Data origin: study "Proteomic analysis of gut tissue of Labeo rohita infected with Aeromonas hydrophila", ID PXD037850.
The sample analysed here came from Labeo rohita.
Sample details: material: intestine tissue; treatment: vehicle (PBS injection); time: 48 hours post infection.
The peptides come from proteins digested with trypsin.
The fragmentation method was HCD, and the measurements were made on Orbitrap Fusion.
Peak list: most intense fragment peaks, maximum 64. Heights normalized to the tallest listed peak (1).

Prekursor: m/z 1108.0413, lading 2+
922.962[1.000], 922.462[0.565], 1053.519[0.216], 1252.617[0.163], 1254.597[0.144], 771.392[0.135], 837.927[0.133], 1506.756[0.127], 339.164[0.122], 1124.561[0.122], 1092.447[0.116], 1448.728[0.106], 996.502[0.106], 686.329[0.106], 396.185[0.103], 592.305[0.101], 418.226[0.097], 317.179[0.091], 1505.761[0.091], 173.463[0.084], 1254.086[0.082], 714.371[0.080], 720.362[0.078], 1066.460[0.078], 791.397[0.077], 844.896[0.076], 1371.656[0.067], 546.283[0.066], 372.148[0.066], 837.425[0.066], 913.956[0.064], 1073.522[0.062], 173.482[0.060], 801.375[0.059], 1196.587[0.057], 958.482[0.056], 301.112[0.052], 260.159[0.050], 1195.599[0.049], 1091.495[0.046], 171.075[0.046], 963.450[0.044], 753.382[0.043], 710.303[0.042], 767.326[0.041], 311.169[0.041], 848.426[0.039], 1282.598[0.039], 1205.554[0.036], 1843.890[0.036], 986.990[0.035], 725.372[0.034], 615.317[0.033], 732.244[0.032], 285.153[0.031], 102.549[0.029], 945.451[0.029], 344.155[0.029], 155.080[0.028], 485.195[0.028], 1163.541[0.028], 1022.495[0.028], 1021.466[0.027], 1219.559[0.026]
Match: GDAGAP(ox)GPAGPVGAAGPQGPAGATGP(ox)K
Confidence in the match: 75%
Fragment assignments: y2 = 260.159, y3 = 317.179, y4 = 418.226, y6 = 546.283, y8 = 714.371, y9 = 771.392, y11 = 996.502, y12 = 1053.519, y13 = 1124.561, y14 = 1195.599, y15 = 1252.617, y17 = 1448.728, y18 = 1505.761, y18++ = 753.382, y20++ = 837.425, y22++ = 922.462, b4 = 301.112, b5 = 372.148, b6 = 485.195, b9 = 710.303, b10 = 767.326, b12 = 963.450, b14 = 1091.495, b16 = 1219.559, y22-NH3++ = 913.956, a5 = 344.155, internal GP = 155.080, internal P(ox)G = 171.075, internal GPVG = 311.169, internal AP(ox)GP = 339.164, internal P(ox)GPAG = 396.185, y22++ isotope = 922.962, y18 isotope = 1506.756